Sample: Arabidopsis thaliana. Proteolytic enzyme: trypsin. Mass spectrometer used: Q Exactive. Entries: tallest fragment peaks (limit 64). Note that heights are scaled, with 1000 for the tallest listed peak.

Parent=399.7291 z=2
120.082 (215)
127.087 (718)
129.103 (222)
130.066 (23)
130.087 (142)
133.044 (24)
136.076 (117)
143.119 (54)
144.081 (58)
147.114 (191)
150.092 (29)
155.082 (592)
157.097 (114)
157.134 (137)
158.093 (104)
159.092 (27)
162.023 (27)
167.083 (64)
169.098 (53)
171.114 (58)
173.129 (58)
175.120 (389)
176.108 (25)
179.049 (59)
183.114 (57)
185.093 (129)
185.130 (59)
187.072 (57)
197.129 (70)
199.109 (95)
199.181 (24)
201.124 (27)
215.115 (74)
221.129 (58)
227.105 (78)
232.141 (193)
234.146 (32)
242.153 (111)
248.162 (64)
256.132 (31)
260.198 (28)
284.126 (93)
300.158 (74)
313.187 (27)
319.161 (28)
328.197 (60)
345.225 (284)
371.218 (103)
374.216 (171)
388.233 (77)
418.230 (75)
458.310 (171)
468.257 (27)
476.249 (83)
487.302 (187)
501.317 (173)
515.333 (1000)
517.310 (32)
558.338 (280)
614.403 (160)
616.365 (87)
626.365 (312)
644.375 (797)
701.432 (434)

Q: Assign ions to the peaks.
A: y5 (515.333) | y6 (644.375) | a2 (127.087) | b2 (155.082) | y1 (175.120) | y6-H2O (626.365) | y3 (345.225) | y2 (232.141) | y4 (458.310) | y1-NH3 (158.093) | y7++ (371.218) | int(PE-CO) (199.109) | b3 (284.126) | int(PE) (227.105) | int(EGL) (300.158) | y2-NH3 (215.115) | y3-NH3 (328.197) | int(GL) (171.114) | int(EG) (187.072) | int(GL-CO) (143.119) | a3 (256.132)

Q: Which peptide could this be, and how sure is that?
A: GPEGLIGR 99%

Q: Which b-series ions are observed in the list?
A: b2 and b3.